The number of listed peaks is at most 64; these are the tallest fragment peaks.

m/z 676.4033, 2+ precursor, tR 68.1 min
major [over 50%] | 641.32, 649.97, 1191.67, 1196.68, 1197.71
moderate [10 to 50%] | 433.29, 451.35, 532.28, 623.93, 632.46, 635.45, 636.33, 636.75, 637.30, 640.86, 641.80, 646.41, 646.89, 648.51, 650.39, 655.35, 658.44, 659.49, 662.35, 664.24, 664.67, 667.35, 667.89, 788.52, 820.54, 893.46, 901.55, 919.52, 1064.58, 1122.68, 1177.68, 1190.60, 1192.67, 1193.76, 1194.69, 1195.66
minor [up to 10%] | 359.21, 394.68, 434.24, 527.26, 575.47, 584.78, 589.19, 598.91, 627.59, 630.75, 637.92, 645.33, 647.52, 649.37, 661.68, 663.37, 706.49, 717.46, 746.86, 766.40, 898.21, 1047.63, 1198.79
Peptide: (+304.21)-QVNAALYLR
Confidence: 99%
Molecular formula: C55[13C]7H103N15[15N]2O16
Calculated mass: 1350.7944 Da
Mass error: -1.8 ppm
Share of listed intensity explained: 22%
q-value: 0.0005
Observed mass: 1350.792 Da
Residues whose order the peaks leave open: none
Fragment annotation: b1 (433.29), y3 (451.35), b2 (532.28), y5 (635.45), b3 (646.41), precursor-18^2 (667.35), y6 (706.49), b4 (717.46), b5 (788.52), y7 (820.54), b6 (901.55), y8 (919.52), b7-17 (1047.63), b7 (1064.58), b8 (1177.68)

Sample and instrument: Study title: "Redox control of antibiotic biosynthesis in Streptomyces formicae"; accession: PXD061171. Sample organism: Streptomyces formicae. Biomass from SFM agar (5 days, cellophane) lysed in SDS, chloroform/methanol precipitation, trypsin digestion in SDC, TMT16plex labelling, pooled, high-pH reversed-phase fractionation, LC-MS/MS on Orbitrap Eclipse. Recorded for this sample: material: whole-cell biomass; medium: SFM agar; time: 5 days growth. Digest: trypsin. Mass spectrometer Orbitrap Eclipse, fragmentation CID. Fragment m/z values are accurate only to about 0.5.